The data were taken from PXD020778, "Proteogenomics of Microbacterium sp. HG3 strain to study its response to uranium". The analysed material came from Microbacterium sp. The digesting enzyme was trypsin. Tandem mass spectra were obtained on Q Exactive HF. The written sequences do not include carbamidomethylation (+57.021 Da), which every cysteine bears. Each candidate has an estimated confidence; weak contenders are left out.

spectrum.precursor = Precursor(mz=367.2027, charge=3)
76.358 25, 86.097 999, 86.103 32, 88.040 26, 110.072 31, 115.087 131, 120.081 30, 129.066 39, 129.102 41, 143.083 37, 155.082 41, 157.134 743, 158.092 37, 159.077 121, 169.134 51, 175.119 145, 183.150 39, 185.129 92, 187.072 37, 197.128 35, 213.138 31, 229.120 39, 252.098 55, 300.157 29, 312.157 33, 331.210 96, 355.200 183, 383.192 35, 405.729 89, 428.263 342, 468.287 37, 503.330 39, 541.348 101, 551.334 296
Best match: GTRLM(ox)HRGR [75%]
Precursor neutral mass: 1098.586 Da
Assignments:
ion	m/z
y1	175.119
b2	159.077
b3 2+	158.092
b4	428.263
immonium L/I	86.097
immonium H	110.072